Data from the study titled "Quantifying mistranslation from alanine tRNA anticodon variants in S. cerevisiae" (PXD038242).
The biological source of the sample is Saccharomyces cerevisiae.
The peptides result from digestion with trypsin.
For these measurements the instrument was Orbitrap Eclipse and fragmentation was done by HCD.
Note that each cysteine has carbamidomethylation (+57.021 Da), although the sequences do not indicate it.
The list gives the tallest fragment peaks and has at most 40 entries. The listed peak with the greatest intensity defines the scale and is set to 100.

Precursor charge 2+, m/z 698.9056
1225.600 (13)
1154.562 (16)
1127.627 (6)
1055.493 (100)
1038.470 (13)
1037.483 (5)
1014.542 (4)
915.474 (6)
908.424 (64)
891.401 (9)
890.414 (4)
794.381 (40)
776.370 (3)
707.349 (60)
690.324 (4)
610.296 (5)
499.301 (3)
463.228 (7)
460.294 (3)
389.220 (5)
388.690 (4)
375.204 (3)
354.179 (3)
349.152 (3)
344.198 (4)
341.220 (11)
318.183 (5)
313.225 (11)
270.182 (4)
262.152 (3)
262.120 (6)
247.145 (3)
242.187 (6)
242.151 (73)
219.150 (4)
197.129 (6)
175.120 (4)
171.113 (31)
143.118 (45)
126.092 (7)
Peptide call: K[+42.0106]VLVMAVDGVAPR [90%]
Mods: acetylation on K1
Chemical formula: C62H109N17O17S
Monoisotopic mass: 1395.7908 Da
Bonds covered: 5 of 12
Protein: 5'-3' exoribonuclease 2 (RAT1, Q02792)
Position in protein: 95-107
Organism: Saccharomyces cerevisiae
Precursor neutral mass: 1395.797 Da
Residues whose order the peaks leave open: K1-V2, M5-D8, G9-P12
Ion assignments:
143.12 a(1)
126.09 immonium K(ac)-NH3
242.19 a(2)
1127.63 y(11)
915.47 y(9)
270.18 b(2)
1014.54 y(10)
175.12 y(1)
499.30 y(5)